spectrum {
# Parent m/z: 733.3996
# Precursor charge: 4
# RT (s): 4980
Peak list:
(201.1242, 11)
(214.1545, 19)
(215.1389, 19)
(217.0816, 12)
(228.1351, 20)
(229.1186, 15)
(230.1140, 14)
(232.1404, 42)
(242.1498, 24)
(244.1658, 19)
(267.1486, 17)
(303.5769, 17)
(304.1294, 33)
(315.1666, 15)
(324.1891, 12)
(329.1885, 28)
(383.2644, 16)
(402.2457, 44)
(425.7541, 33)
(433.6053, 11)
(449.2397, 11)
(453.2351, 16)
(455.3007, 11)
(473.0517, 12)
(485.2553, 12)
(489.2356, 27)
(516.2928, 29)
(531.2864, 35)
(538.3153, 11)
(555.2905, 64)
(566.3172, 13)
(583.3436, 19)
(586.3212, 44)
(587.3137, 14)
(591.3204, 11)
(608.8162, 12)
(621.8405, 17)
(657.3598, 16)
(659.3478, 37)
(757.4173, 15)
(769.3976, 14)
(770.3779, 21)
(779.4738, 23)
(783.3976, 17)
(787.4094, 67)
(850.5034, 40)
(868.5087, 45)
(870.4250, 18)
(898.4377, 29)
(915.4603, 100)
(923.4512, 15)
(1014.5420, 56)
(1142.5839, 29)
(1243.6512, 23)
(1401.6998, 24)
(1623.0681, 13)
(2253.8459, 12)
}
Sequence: QIVEILTAYASAVGIGTTQVQQQEGLGR [0.90]
PTMs: none | Precursor error: +6.3 ppm | Protein match: MICOS complex subunit MIC60 (IMMT, F1MXX0) | Residues: 720-747 | Species: Bos taurus | Order taken from the database: Q1-I2, V3-I5, L6-A8, Y9-I15, G16-T17, G25-L26, G27-R28
Annotation:
201.1242,internal-VE-CO
214.1545,a2
215.1389,internal-LT
228.1351,internal-QV
229.1186,internal-VE
230.1140,internal-TQ
232.1404,y2
242.1498,b2
315.1666,internal-SAVG
324.1891,b3-NH3
402.2457,y4
449.2397,internal-LTAY
453.2351,b4-NH3
531.2864,y5
566.3172,b5-NH3
583.3436,b5
659.3478,y6
769.3976,y7-H2O
770.3779,y7-NH3
779.4738,b7-H2O
787.4094,y7
850.5034,b8-H2O
868.5087,b8
898.4377,y8-NH3
915.4603,y8
1014.5420,y9
1142.5839,y10
1243.6512,y11
1401.6998,y13

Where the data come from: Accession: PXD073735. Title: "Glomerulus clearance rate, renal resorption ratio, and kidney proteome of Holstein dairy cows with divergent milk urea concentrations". The analysed material came from Bos taurus. Kidney cortex and medulla powder was lysed, separated by SDS-PAGE, and each lane cut into 10 slices for in-gel trypsin digestion. Peptides were run on EASY-nLC 1200 C18 nanoLC with a Q Exactive HF Orbitrap; slice data merged per animal. Experimental condition: strain: German Holstein; material: kidney cortex and medulla; medium: total mixed ration, 15% crude protein. The protease used was trypsin. The instrument was Q Exactive HF.